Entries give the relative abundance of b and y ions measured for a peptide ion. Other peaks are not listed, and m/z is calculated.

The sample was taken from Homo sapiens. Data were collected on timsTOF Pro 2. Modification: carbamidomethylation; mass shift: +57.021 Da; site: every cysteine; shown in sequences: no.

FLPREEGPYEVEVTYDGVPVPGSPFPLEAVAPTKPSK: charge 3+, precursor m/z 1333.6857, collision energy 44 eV
657.39 [59] "y6"
728.43 [74] "y7"
1038.08 [17] "y21++"
1237.72 [18] "y12"
1317.65 [58] "b11"
1481.84 [17] "y14"
1614.33 [48] "y31++"
1671.83 [100] "b31++"

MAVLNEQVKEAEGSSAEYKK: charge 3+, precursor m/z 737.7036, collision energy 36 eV
302.15 [36] "b3"
529.28 [38] "b5"
571.80 [57] "b10++"
663.83 [35] "y12++"
725.38 [39] "y6"
786.38 [14] "b7"
812.41 [60] "y7"
841.92 [62] "y15++"
869.44 [17] "y8"
898.94 [31] "y16++"
955.48 [76] "y17++"
1005.01 [32] "y18++"
1040.53 [88] "y19++"
1198.56 [88] "y11"
1326.65 [100] "y12"

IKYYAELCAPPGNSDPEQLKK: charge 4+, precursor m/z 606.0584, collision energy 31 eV
275.21 [57] "y2"
384.70 [49] "b6++"
405.25 [34] "b3"
516.35 [34] "y4"
521.26 [84] "b8++"
558.29 [43] "y10++"
568.31 [34] "b4"
606.81 [70] "y11++"
639.35 [16] "b5"
645.39 [73] "y5"
655.34 [75] "y12++"
742.45 [48] "y6"
768.39 [88] "b6"
881.48 [48] "b7"
944.50 [37] "y8"
1017.47 [33] "b18++"
1058.55 [33] "y9"
1115.57 [100] "y10"
1212.62 [33] "y11"
1309.67 [42] "y12"

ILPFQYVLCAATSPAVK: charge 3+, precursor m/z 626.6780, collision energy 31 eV
414.27 [100] "y4"
599.36 [98] "b5"
602.35 [23] "y6"
744.43 [45] "y8"
904.46 [100] "y9"

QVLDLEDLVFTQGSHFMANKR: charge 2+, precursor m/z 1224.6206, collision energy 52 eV
488.29 [43] "y4"
569.33 [70] "b5"
619.33 [38] "y5"
903.46 [41] "y7"
926.48 [100] "b8"
990.49 [79] "y8"
1047.52 [48] "y9"
1175.57 [66] "y10"
1423.69 [18] "y12"
1522.76 [91] "y13"
1635.84 [20] "y14"

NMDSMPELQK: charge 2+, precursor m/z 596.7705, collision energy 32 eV
275.17 [16] "y2"
361.12 [55] "b3"
388.26 [27] "y3"
448.15 [33] "b4"
614.35 [100] "y5"
745.39 [45] "y6"
832.42 [53] "y7"
947.45 [63] "y8"

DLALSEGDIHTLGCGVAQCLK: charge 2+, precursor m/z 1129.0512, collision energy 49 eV
420.23 [43] "y3"
500.27 [100] "b5"
548.29 [47] "y4"
619.32 [93] "y5"
775.41 [53] "y7"
801.36 [24] "b8"
914.45 [40] "b9"
992.47 [72] "y9"
1051.51 [76] "b10"
1105.55 [17] "y10"
1206.60 [52] "y11"
1265.64 [19] "b12"
1343.66 [81] "y12"
1456.74 [43] "y13"
1482.69 [19] "b14"

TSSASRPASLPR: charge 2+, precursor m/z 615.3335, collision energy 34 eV
272.17 [100] "y2"
385.26 [73] "y3"
434.19 [60] "b5"
590.29 [60] "b6"
640.38 [93] "y6"
796.48 [34] "y7"
845.41 [27] "b9"
958.50 [39] "b10"
1055.55 [21] "b11"

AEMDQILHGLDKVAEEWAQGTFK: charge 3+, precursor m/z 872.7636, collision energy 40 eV
294.18 [13] "y2"
447.15 [29] "b4"
452.25 [100] "y4"
575.21 [53] "b5"
580.31 [72] "y5"
633.31 [50] "y11++"
651.35 [49] "y6"
676.34 [74] "b12++"
688.30 [76] "b6"
697.36 [46] "y12++"
725.87 [14] "b13++"
761.39 [51] "b14++"
801.38 [91] "b7"
825.91 [75] "b15++"
837.43 [17] "y7"
890.43 [33] "b16++"
908.45 [84] "y16++"
938.44 [49] "b8"
965.00 [74] "y17++"
966.47 [16] "y8"
983.47 [59] "b17++"
1021.54 [30] "y18++"
1085.57 [76] "y19++"
1095.51 [13] "y9"
1108.55 [39] "b10"
1111.53 [17] "b20++"
1143.08 [32] "y20++"
1166.55 [33] "y10"
1208.60 [70] "y21++"
1223.57 [14] "b11"
1265.62 [46] "y11"
1393.71 [46] "y12"

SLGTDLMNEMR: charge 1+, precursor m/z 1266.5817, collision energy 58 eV
306.16 [72] "y2"
435.20 [55] "y3"
549.24 [45] "y4"
587.30 [36] "b6"
680.29 [71] "y5"
718.34 [69] "b7"
793.37 [88] "y6"
908.40 [48] "y7"
961.43 [100] "b9"
1066.47 [19] "y9"
1092.47 [74] "b10"